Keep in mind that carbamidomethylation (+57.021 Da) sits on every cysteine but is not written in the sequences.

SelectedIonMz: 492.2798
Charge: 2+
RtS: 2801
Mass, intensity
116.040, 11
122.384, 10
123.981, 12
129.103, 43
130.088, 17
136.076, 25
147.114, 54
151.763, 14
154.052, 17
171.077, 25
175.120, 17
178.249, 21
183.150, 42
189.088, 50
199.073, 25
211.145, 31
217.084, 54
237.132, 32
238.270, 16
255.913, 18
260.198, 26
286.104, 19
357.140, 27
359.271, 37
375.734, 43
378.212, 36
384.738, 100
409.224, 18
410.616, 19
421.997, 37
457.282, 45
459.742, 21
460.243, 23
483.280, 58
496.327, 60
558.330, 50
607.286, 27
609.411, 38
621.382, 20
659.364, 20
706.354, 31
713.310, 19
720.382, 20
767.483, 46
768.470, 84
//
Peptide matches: {"ESSAIHVIK": "99%"}
Modified residues: none
Chemical formula: C43H74N12O14
Calculated monoisotopic mass: 982.5447 Da
Precursor error: +0.3 ppm
Share of listed intensity explained: 46%
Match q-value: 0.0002
Source protein: UDP-glucose 6-dehydrogenase (sqv-4, Q19905)
Position in protein: 354-362
Observed mass: 982.545 Da
Order not shown by the fragments: E1-S2, S3-A4
Identified fragments: 129.103 [y1-H2O] | 130.088 [y1-NH3] | 147.114 [y1] | 189.088 [a2] | 199.073 [b2-H2O] | 217.084 [b2] | 260.198 [y2] | 286.104 [b3-H2O] | 357.140 [b4-H2O] | 359.271 [y3] | 375.734 [y7-NH3^2+] | 409.224 [int. SAIH] | 483.280 [precursor-H2O^2+] | 496.327 [y4] | 607.286 [b6-H2O] | 609.411 [y5] | 706.354 [b7-H2O] | 767.483 [y7]

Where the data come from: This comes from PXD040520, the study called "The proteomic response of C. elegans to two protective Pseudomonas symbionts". Species of origin: Caenorhabditis elegans. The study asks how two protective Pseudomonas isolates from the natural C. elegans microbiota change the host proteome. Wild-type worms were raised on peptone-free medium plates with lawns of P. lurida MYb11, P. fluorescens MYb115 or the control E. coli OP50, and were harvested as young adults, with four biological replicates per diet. Experimental condition: material: whole body; genotype: wild type; treatment: Pseudomonas lurida MYb11; time: 12 h post L4 (young adult); medium: peptone-free medium plates. Protease for the digest: trypsin. Tandem mass spectra were obtained on Orbitrap Fusion Lumos by means of HCD fragmentation.